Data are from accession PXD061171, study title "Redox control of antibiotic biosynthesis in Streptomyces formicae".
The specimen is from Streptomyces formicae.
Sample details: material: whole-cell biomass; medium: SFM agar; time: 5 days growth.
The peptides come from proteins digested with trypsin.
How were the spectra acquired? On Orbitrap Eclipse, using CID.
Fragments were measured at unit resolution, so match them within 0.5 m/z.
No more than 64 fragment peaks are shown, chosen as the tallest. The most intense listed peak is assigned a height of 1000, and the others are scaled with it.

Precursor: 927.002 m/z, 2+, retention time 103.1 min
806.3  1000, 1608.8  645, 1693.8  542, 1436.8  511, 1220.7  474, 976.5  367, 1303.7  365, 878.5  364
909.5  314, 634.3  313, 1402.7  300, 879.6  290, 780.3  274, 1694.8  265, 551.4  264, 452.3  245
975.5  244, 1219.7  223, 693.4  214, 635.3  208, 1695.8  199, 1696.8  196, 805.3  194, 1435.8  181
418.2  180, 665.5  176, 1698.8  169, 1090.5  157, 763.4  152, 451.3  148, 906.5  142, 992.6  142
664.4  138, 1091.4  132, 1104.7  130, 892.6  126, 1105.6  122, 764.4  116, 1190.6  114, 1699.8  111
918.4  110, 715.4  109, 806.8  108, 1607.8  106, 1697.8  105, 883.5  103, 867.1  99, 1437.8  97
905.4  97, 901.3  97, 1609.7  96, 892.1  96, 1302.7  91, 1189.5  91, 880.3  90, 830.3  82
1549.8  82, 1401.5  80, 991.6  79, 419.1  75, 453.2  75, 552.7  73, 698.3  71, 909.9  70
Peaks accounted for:
418.2: y4
452.3: b1
453.2: b1 isotope
551.4: b2
634.3: y6
664.4: b3
763.4: b4
878.5: b5
975.5: y9
991.6: b6
1090.5: y10
1091.4: y10 isotope
1104.7: b7
1189.5: y11
1219.7: b8
1302.7: y12
1401.5: y13
1435.8: b10
1607.8: b12
Suggested sequence: [+304.2071]-FVLVDLLDTDGDAR
Certainty: firm, 99%
Close rivals: none
Bond coverage: 10 of 13 | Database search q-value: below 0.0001 | Species: Streptomyces formicae | Measured neutral mass: 1851.989 Da